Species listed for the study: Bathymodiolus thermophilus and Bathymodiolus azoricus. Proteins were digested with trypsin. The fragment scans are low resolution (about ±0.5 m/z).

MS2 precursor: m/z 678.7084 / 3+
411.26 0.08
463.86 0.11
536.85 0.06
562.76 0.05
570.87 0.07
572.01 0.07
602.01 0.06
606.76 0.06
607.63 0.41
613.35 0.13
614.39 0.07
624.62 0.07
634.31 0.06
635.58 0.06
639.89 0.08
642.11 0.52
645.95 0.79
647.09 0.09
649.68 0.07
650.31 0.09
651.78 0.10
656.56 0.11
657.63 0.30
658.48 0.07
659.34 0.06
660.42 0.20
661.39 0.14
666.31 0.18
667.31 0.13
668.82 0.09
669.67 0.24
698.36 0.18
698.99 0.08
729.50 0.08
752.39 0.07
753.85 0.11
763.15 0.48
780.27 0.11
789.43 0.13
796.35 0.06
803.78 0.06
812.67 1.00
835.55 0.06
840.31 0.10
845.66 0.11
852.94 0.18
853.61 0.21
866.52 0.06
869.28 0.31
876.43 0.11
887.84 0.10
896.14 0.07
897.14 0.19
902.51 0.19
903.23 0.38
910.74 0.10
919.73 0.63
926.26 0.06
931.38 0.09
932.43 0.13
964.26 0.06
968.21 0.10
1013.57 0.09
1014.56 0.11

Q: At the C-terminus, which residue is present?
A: K (lysine).

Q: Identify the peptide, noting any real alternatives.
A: VPTIVELGSIVHQGM(+15.99)VNPK
Estimated confidence: 99%

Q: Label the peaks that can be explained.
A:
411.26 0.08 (b4)
463.86 0.11 (y8^2)
536.85 0.06 (?)
562.76 0.05 (?)
570.87 0.07 (?)
572.01 0.07 (?)
602.01 0.06 (?)
606.76 0.06 (?)
607.63 0.41 (?)
613.35 0.13 (y11^2 or y17^3)
614.39 0.07 (?)
624.62 0.07 (?)
634.31 0.06 (?)
635.58 0.06 (?)
639.89 0.08 (?)
642.11 0.52 (y12^2)
645.95 0.79 (y18^3)
647.09 0.09 (?)
649.68 0.07 (?)
650.31 0.09 (?)
651.78 0.10 (?)
656.56 0.11 (?)
657.63 0.30 (?)
658.48 0.07 (?)
659.34 0.06 (?)
660.42 0.20 (?)
661.39 0.14 (?)
666.31 0.18 (?)
667.31 0.13 (?)
668.82 0.09 (?)
669.67 0.24 (?)
698.36 0.18 (y13^2)
698.99 0.08 (?)
729.50 0.08 (?)
752.39 0.07 (b7)
753.85 0.11 (?)
763.15 0.48 (y14^2)
780.27 0.11 (?)
789.43 0.13 (y7)
796.35 0.06 (?)
803.78 0.06 (?)
812.67 1.00 (y15^2)
835.55 0.06 (?)
840.31 0.10 (?)
845.66 0.11 (?)
852.94 0.18 (?)
853.61 0.21 (?)
866.52 0.06 (?)
869.28 0.31 (y16^2)
876.43 0.11 (?)
887.84 0.10 (?)
896.14 0.07 (b17^2)
897.14 0.19 (?)
902.51 0.19 (?)
903.23 0.38 (?)
910.74 0.10 (?)
919.73 0.63 (y17^2)
926.26 0.06 (?)
931.38 0.09 (?)
932.43 0.13 (?)
964.26 0.06 (?)
968.21 0.10 (y18^2)
1013.57 0.09 (?)
1014.56 0.11 (?)

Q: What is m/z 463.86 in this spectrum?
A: Peak m/z 463.86 -> y8^2: the last 8 residues (HQGMVNPK), charge 2+.

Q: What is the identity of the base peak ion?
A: Identity of m/z 812.67: y15^2 - the last 15 residues (VELGSIVHQGMVNPK), charge 2+.

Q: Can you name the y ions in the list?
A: y7, y8, y12, y13, y14, y15, y16, y17 and y18.

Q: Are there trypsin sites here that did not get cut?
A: No missed sites.